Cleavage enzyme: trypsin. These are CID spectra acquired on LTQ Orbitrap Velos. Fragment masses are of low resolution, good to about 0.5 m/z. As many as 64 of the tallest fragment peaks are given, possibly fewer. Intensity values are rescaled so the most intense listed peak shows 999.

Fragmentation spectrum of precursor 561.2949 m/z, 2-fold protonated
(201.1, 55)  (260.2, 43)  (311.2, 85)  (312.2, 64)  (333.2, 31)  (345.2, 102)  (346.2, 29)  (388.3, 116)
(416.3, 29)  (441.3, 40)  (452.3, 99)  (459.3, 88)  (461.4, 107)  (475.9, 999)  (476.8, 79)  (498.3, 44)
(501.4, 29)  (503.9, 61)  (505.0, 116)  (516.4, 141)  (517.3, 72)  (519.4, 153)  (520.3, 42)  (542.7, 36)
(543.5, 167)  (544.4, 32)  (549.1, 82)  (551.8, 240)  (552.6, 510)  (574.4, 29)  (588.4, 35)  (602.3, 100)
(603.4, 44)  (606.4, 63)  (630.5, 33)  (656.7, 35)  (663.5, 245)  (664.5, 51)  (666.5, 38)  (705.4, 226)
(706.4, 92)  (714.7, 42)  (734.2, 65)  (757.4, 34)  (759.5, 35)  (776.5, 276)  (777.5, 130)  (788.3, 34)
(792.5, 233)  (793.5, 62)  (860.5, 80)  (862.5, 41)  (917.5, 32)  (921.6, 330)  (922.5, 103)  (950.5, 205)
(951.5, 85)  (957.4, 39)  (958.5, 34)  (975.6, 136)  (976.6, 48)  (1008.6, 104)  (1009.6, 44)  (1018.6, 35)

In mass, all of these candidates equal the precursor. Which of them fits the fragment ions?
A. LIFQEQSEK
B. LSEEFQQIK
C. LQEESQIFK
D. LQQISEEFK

Choice B (LSEEFQQIK).

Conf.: near certain, 99%
Labelled peaks:
b2	201.1
y2	260.2
y3	388.3
b4-H2O	441.3
y7-H2O++	452.3
b4	459.3
y7++	461.4
y8++	505.0
y4	516.4
parent-H2O++	552.6
b5-H2O	588.4
b5	606.4
y5	663.5
y5 M+1	664.5
y6	792.5
y6 M+1	793.5
b7	862.5
y7	921.6
y7 M+1	922.5
b8-H2O	957.4
b8	975.6
b8 M+1	976.6
y8	1008.6
y8 M+1	1009.6